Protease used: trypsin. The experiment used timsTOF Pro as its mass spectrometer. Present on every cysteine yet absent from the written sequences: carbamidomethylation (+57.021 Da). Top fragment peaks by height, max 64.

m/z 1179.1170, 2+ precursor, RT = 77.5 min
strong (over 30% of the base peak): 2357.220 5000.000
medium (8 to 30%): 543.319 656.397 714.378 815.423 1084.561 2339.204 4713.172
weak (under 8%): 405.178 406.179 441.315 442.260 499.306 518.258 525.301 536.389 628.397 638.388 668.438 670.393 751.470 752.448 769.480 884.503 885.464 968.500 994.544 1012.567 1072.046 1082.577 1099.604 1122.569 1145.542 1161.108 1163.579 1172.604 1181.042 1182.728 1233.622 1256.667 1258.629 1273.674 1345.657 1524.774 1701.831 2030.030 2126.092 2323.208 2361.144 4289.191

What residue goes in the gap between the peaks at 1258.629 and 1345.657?
Delta = 87.028; match: serine (S) (residue mass 87.032).

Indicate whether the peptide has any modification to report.
No modifications to list.

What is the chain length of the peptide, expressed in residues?
It has 22 residues.

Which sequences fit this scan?
LTLNTLIDQSSSPSAIPTLDDR
Posterior probability: 99%
Competing matches: none

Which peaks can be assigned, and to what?
2357.220 [parent]; 1084.561 [y10]; 656.397 [b6]; 543.319 [b5]; 638.388 [b6-H2O]; 769.480 [b7]; 751.470 [b7-H2O]; 1012.567 [b9]; 1258.629 [y12]; 525.301 [b5-H2O]; 518.258 [y4]; 994.544 [b9-H2O]; 1099.604 [b10]; 1273.674 [b12]; 884.503 [b8]; 1072.046 [y20^2]; 405.178 [y3]; 1122.569 [y21^2]; 442.260 [b4]; 1345.657 [y13]; 752.448 [b7-NH3]; 1082.577 [b10-NH3]; 1701.831 [y16]

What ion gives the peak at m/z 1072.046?
You are looking at y20^2 at m/z 1072.046, which corresponds to the last 20 residues (LNTLIDQSSSPSAIPTLDDR), charge 2+.

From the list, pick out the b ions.
b4, b5, b6, b7, b8, b9, b10 and b12.

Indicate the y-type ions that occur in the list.
y3, y4, y10, y12, y13, y16, y20 and y21.